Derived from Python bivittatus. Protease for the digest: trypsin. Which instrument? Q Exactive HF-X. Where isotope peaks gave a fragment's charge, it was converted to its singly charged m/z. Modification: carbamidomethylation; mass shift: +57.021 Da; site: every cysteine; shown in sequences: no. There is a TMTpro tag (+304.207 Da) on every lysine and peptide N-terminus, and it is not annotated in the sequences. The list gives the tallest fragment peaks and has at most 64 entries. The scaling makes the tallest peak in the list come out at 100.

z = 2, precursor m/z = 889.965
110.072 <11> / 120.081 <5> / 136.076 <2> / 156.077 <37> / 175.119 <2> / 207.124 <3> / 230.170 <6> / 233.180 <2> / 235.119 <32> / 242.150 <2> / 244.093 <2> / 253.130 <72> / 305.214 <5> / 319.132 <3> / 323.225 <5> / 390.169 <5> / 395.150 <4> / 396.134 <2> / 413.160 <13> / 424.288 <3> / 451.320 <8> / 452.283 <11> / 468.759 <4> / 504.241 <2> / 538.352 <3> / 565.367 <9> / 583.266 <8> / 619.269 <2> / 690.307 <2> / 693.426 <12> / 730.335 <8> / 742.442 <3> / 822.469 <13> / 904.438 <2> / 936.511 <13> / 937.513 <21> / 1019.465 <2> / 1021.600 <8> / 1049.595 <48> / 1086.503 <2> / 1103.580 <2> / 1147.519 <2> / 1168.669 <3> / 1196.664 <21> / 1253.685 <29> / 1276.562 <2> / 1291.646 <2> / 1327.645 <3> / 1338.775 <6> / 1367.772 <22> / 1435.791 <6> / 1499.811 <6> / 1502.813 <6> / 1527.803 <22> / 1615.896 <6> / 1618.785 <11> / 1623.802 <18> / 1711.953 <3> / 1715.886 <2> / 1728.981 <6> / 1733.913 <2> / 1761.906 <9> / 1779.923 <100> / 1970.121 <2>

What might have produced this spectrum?
FLQENIFGLCPH (99%)

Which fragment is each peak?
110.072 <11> H immonium / 120.081 <5> F immonium / 136.076 <2> ? / 156.077 <37> y1 / 175.119 <2> ? / 207.124 <3> ? / 230.170 <6> ? / 233.180 <2> ? / 235.119 <32> y2-H2O / 242.150 <2> internal LQ / 244.093 <2> internal EN / 253.130 <72> y2 / 305.214 <5> whole tag / 319.132 <3> ? / 323.225 <5> ? / 390.169 <5> ? / 395.150 <4> y3-H2O / 396.134 <2> ? / 413.160 <13> y3 / 424.288 <3> a1 / 451.320 <8> ? / 452.283 <11> b1 / 468.759 <4> ? / 504.241 <2> ? / 538.352 <3> ? / 565.367 <9> b2 / 583.266 <8> y5 / 619.269 <2> ? / 690.307 <2> ? / 693.426 <12> b3 / 730.335 <8> y6 / 742.442 <3> ? / 822.469 <13> b4 / 904.438 <2> ? / 936.511 <13> b5 / 937.513 <21> ? / 1019.465 <2> ? / 1021.600 <8> a6 / 1049.595 <48> b6 / 1086.503 <2> y9 / 1103.580 <2> ? / 1147.519 <2> ? / 1168.669 <3> a7 / 1196.664 <21> b7 / 1253.685 <29> b8 / 1276.562 <2> ? / 1291.646 <2> ? / 1327.645 <3> y11 / 1338.775 <6> ? / 1367.772 <22> ? / 1435.791 <6> ? / 1499.811 <6> ? / 1502.813 <6> ? / 1527.803 <22> ? / 1615.896 <6> ? / 1618.785 <11> ? / 1623.802 <18> ? / 1711.953 <3> ? / 1715.886 <2> ? / 1728.981 <6> ? / 1733.913 <2> ? / 1761.906 <9> ? / 1779.923 <100> ? / 1970.121 <2> ?